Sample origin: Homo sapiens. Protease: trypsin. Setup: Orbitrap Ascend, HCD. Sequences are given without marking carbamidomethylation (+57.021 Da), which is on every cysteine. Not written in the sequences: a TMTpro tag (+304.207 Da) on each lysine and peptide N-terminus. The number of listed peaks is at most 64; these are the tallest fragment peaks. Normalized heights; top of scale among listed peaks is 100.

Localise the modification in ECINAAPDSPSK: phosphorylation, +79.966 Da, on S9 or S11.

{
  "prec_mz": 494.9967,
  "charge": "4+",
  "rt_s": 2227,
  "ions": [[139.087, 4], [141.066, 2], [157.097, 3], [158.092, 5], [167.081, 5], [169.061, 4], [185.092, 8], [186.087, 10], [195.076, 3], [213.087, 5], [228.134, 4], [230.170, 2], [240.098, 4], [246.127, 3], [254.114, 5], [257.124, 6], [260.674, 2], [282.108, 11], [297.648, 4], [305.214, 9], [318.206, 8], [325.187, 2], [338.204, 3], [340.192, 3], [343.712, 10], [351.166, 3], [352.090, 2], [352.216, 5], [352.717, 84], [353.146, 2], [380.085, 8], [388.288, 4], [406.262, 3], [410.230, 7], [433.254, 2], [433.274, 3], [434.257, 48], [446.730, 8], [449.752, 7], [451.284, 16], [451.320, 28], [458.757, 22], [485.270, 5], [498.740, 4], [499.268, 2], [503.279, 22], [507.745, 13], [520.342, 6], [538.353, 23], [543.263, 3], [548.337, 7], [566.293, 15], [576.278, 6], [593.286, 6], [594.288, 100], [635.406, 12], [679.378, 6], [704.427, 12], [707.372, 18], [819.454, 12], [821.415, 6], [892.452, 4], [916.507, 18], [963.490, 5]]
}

Result: site S9, ECINAAPDS(+79.97)PSK. ion(s): y3++ at 318.206, y2 at 538.353 and y3 at 635.406 | fits: S9 | does not fit: S11.

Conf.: very strong
Fragment ions:
b2	594.288
y4-H3PO4++	352.717
b1	434.257
y1	451.320
y2	538.353
y6-H3PO4++	458.757
y6-H3PO4	916.507
b3	707.372
a2	566.293
y6++	507.745
y4-H3PO4	704.427
y3	635.406
y5-H3PO4	819.454
int NA	186.087
tag ion	305.214
int PDS(+79.97)	380.085
int PS	185.092
y3++	318.206
y5-H3PO4++	410.230
y2-H2O	520.342
int NAA	257.124
b4	821.415
b2-H2O	576.278
a3	679.378
b6	963.490
int PD	213.087
int NA-CO	158.092
int PS-H2O	167.081
int IN	228.134
y6-H2O++	498.740
b5	892.452
a1	406.262
int PS-CO	157.097
y7++	543.263
int S(+79.97)PS	352.090
y2-H2O++	260.674